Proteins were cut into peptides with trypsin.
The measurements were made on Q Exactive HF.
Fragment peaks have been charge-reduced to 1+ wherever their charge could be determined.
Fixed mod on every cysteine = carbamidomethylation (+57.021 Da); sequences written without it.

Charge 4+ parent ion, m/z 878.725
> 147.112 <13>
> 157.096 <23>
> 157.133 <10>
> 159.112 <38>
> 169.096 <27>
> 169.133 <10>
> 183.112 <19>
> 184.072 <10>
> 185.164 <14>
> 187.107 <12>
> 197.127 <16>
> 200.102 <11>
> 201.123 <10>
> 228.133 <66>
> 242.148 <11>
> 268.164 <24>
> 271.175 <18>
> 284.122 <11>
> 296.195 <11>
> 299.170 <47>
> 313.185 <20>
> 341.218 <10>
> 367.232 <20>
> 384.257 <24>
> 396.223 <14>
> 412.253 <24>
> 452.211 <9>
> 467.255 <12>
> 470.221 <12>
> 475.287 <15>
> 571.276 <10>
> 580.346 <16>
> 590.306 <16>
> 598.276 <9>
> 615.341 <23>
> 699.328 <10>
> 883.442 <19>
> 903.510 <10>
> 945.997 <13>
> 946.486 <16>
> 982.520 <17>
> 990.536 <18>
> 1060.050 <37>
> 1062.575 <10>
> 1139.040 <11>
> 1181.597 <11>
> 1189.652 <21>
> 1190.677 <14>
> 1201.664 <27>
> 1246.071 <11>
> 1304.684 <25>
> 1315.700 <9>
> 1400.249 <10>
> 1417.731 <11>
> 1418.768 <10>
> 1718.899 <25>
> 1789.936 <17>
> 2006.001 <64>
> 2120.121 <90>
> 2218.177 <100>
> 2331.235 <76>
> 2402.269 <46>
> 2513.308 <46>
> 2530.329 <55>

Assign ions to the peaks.
* 147.112 = y1
* 475.287 = y4
* 590.306 = y5
* 903.510 = y8
* 990.536 = y9
* 1189.652 = y11
* 1304.684 = y12
* 1718.899 = y16
* 1789.936 = y17
* 945.997 = y18^2
* 2006.001 = y19
* 1060.050 = y20^2
* 2218.177 = y21
* 2331.235 = y22
* 2402.269 = y23
* 1201.664 = y23^2
* 2530.329 = y24
* 157.096 = b2
* 228.133 = b3
* 299.170 = b4
* 412.253 = b5
* 883.442 = b10
* 982.520 = b11
* 1181.597 = b13
* 2513.308 = y24-NH3
* 271.175 = a4
* 384.257 = a5
* 169.096 = PA internal
* 183.112 = SL-H2O internal
* 200.102 = QA internal
* 201.123 = SL internal
* 242.148 = VAA internal
* 268.164 = PAV internal
* 284.122 = DPA internal
* 313.185 = QAI internal
* 396.223 = PAVQ internal
* 467.255 = PAVQA internal

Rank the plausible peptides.
GVAALTSDPAVQAIVLDTASDVLDKASSLIDEAKK [almost certain]

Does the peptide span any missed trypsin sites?
Yes; the enzyme missed 2, after K25 and K34.

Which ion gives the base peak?
The peak at m/z 2218.177 is y21: the last 21 residues (VLDTASDVLDKASSLIDEAKK), charge 1+.